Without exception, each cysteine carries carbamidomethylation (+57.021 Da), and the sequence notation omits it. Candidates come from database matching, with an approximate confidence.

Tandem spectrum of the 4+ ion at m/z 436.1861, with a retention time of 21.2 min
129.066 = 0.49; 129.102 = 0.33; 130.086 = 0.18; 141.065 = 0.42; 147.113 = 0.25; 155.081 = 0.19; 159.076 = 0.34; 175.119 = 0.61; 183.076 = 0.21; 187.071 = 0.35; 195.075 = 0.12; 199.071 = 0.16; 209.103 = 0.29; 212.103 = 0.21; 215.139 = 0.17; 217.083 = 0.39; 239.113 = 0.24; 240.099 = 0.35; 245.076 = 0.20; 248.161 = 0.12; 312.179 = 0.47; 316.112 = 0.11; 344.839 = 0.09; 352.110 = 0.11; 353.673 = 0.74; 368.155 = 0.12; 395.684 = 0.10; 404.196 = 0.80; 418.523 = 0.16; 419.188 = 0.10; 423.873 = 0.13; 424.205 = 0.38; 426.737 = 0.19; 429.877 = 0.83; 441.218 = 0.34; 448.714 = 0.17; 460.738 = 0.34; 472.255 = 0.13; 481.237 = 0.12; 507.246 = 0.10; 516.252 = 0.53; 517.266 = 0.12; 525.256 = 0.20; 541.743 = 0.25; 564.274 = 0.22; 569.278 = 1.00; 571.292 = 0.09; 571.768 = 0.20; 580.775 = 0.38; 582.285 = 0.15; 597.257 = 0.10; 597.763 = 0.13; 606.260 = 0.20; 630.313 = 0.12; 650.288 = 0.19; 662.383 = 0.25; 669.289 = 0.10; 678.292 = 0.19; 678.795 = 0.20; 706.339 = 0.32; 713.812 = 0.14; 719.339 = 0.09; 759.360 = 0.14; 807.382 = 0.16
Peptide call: ADEAGSEADHEGTHSTK
Estimated confidence: 0.99
Modifications: none
Molecular formula: C68H104N22O32
Calculated monoisotopic mass: 1740.7187 Da
Precursor mass error: -2.0 ppm
Bonds covered: 11 of 16
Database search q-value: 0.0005
Protein: Fibrinogen alpha chain (FGA, P02671)
Protein positions: 604-620
Species: Homo sapiens
Precursor neutral mass: 1740.715 Da
Order taken from the database: A1-D2, G5-S6, A8-D9, G12-T13, H14-S15
Labelled peaks: 147.113: y1, 248.161: y2, 472.255: y4, 630.313: y6, 759.360: y7, 448.714: y8^2, 541.743: y10^2, 606.260: y11^2, 678.292: y13^2, 713.812: y14^2, 187.071: b2, 316.112: b3, 129.102: y1-H2O, 130.086: y1-NH3, 597.257: y11-H2O^2, 669.289: y13-H2O^2, 159.076: a2, 597.763: y11-H2O^2 M+1, 678.795: y13^2 M+1

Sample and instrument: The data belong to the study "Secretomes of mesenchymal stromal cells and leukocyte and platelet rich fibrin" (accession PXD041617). Sample from Homo sapiens. The sample: material: L-PRF conditioned medium; extract: conditioned medium, 3 kDa ultrafiltration. The digestion used trypsin. Instrument used: LTQ Orbitrap Elite. Fragmentation used: HCD.